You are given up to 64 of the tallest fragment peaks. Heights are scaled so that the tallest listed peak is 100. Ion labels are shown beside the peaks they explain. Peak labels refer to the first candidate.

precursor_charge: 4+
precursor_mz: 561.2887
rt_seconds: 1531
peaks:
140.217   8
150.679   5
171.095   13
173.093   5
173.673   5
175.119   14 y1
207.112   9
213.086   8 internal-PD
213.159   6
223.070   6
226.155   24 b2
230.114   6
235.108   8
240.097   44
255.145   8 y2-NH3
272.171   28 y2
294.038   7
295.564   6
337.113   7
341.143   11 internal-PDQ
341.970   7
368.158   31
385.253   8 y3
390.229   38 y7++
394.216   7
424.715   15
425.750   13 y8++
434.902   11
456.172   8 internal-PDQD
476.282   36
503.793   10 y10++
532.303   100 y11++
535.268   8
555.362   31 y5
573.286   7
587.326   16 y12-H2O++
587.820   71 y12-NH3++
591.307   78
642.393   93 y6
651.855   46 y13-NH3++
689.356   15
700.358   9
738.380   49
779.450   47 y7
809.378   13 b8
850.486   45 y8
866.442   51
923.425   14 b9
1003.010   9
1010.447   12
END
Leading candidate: PKPDQDGANQQGGVAHSGLLPR [99%]
Monoisotopic mass: 2241.1250 Da | Mass error: +0.3 ppm | Intensity explained: 58% | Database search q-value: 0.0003 | Residues the ladder does not order: P1-K2, P3-A8, G13-V14, G18-L19

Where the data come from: Species sampled: Arabidopsis thaliana. Digest: trypsin.